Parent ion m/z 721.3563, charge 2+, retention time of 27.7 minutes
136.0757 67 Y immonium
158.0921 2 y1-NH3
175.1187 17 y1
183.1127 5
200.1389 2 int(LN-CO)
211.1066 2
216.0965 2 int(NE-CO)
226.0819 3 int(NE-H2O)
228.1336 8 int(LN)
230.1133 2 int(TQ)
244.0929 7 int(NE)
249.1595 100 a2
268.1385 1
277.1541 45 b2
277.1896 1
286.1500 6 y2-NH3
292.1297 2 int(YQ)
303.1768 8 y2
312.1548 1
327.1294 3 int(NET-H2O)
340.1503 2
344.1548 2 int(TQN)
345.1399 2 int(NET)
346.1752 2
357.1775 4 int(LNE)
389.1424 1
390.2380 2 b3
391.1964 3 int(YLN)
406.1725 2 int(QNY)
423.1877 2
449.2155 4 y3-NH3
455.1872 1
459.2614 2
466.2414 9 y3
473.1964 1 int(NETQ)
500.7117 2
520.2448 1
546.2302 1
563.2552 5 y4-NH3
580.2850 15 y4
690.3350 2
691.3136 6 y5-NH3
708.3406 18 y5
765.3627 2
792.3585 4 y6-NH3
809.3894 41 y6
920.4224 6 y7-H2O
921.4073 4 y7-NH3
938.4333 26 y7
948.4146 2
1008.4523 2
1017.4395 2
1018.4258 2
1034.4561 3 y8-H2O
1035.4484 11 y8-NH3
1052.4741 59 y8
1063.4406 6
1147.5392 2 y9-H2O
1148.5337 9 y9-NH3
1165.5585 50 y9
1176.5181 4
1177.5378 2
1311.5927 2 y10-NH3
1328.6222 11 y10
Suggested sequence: IYLNETQNYQR
Confidence: very strong
Not ruled out: none
Modified residues: none; Molecular formula: C63H96N18O21; Measured neutral mass: 1440.698 Da; Residues whose order the peaks leave open: none

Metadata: Recorded for this sample: run type: standard. Frag. method: HCD. These are synthetic peptides, not a digest.